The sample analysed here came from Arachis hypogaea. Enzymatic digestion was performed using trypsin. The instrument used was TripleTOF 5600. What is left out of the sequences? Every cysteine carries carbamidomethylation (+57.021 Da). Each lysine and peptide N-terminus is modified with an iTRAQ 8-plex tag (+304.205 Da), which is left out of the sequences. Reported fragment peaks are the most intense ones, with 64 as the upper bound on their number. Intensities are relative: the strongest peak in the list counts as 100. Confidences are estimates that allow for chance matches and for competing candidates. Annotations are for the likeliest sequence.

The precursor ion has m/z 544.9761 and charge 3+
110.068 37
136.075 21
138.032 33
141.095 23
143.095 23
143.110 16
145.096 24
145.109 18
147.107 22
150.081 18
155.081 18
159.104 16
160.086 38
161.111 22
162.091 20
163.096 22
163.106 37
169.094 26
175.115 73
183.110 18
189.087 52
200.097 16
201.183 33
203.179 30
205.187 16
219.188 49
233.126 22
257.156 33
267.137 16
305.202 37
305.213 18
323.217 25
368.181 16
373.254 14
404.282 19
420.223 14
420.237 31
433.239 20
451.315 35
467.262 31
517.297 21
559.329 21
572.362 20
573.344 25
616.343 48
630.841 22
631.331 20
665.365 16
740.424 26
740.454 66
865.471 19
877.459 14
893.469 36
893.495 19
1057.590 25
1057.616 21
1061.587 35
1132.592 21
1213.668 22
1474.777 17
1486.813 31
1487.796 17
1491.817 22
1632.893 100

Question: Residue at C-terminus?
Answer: That is arginine (R).

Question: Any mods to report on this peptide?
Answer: None to report.

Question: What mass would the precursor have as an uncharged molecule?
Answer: 1631.906 Da, which is the difference m/z − 1.00728 multiplied by 3.

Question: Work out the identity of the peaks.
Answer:
373.254 → y3 +VVR
572.362 → y5 +AQ
740.454 → y7 +PA
1057.590 → y10 +GPY
1213.668 → y11 +R
420.237 → b1 +D
893.469 → b5
1061.587 → b7 +PA
1132.592 → b8 +A
630.841 → b9++ +Q
257.156 → y2-NH3
616.343 → b3-NH3
467.262 → int. PAAQV
136.075 → imm Y
305.213 → tag ion

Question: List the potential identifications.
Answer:
#1 DRGPYPAAQVVR - 0.99

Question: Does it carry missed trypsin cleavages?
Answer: Missed sites: 1, after R2.

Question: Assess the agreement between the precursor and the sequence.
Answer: The deviation from the calculated m/z of 544.9756 is +0.9 ppm.

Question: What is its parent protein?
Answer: Stem-specific protein (Ahy_B09g100169, A0A444XX06), residues 114 to 125; number of other genes with the same peptide: 3.

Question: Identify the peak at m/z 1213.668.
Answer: m/z 1213.668 is due to y11, that is, the last 11 residues (RGPYPAAQVVR), charge 1+.